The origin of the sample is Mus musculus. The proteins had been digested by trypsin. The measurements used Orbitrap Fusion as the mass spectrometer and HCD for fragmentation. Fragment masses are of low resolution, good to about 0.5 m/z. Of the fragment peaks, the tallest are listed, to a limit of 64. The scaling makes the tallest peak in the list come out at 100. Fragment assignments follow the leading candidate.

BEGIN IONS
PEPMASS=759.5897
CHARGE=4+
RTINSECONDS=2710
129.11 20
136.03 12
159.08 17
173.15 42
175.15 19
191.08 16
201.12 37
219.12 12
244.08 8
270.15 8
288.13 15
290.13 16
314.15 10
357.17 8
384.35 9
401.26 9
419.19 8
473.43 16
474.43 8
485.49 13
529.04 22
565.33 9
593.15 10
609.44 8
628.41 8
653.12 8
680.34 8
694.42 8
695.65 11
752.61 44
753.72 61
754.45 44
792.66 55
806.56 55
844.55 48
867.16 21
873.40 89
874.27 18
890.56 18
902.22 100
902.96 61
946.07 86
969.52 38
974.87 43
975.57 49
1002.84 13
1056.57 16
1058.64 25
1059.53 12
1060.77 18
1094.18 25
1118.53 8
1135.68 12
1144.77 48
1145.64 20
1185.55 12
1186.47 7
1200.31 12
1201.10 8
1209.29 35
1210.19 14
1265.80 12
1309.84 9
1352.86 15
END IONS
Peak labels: 565.33 (y4), 680.34 (y5), 384.35 (y6 2+), 485.49 (y8 2+), 1185.55 (y10), 1058.64 (y18 2+), 1094.18 (y19 2+), 1144.77 (y20 2+), 1209.29 (y21 2+), 806.56 (y21 3+), 1265.80 (y22 2+), 873.40 (y23 3+), 1352.86 (y24 2+), 902.22 (y24 3+), 946.07 (y25 3+), 974.87 (y26 3+), 201.12 (b2), 419.19 (b4), 129.11 (y1-H2O), 314.15 (b3-H2O), 401.26 (b4-H2O), 173.15 (a2), 969.52 (y8 or b18 2+), 1186.47 (y10 isotope)
Plausible peptides:
- LSMSSLETASLRDENSESESDSDDRFK, 99%
Modified residues: none; Molecular formula: C121H195N35O54S; Error: -0.4 ppm; Share of listed intensity explained: 49%; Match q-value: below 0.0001; Source protein: DENN domain-containing protein 2B (Dennd2b, Q924W7); Position in protein: 633-659; Species: Mus musculus